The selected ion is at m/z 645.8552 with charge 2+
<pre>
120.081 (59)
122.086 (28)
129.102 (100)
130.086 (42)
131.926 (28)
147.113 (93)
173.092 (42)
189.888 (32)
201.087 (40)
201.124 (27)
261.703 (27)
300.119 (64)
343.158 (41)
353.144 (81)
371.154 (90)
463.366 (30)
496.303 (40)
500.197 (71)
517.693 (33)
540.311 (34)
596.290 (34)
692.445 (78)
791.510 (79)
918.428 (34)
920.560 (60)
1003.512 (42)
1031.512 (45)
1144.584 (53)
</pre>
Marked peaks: y1-H2O = 129.102 | y1-NH3 = 130.086 | y1 = 147.113 | internal AE-CO = 173.092 | internal AE = 201.087 | b3 = 300.119 | a4 = 343.158 | b4-H2O = 353.144 | b4 = 371.154 | y8 2+ = 496.303 | b5 = 500.197 | y5 = 692.445 | y6 = 791.510 | b8 = 918.428 | y7 = 920.560 | a9 = 1003.512 | b9 = 1031.512 | b10 = 1144.584
Top candidate: (pyro)-QTSAEVYRILK
Chance of being right: 99%
Mods: cyclisation to pyroglutamate on the N-terminus
Molecular formula: C58H95N15O18
Matched intensity: 77%
Cleavages seen: 7 of 10
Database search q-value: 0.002
Protein's organism: Homo sapiens
Residues whose order the peaks leave open: Q1-S3, Y7-R8

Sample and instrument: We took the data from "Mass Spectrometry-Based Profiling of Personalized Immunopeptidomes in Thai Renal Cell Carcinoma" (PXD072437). Taxonomy: Homo sapiens. The sample: material: kidney tumour tissue; clinical group: renal cell carcinoma; extract: HLA class I immunopeptides (W6/32 immunoprecipitation); fraction: 3. The peptides were not produced by a protease digestion step. Which instrument? Q Exactive HF.